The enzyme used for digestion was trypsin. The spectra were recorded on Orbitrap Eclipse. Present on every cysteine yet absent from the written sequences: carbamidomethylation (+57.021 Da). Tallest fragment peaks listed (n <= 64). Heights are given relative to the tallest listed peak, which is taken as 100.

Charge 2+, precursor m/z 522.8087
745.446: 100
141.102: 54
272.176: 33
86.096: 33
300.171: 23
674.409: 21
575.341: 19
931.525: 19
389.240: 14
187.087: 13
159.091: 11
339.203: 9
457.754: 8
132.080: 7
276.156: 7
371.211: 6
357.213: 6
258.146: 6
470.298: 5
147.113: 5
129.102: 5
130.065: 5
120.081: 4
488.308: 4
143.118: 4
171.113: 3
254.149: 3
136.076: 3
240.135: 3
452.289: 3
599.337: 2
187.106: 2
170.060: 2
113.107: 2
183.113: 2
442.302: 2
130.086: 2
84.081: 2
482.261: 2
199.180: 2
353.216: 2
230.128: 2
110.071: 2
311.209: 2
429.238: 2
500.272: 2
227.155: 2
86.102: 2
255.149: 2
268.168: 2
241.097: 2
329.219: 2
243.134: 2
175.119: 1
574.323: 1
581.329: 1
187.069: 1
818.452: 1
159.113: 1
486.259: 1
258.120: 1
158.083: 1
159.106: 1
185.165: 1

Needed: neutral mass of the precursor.
The neutral mass is 1043.603 Da, from (m/z − 1.00728) × 2.

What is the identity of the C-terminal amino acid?
Lysine (K).

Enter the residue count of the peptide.
9 residues long.

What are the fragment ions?
147.113 → y1
276.156 → y2
389.240 → y3
488.308 → y4
575.341 → y5
674.409 → y6
745.446 → y7
931.525 → y8
300.171 → b2
371.211 → b3
129.102 → y1-H2O
130.086 → y1-NH3
258.146 → y2-H2O
470.298 → y4-H2O
457.754 → y8-NH3++
272.176 → a2
143.118 → int AV-CO
159.113 → int VS-CO
171.113 → int AV
187.106 → int VS
243.134 → int LE
357.213 → int AVSV
429.238 → int SVLE
84.081 → immonium K-NH3
86.096 → immonium L/I
159.091 → immonium W

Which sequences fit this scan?
LWAVSVLEK, probability 99%

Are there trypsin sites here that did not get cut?
No, none.

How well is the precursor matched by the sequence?
The m/z should be 522.8080 in theory, so the error is +1.3 ppm.

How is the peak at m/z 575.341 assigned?
The peak at m/z 575.341 is y5: the last 5 residues (SVLEK), charge 1+.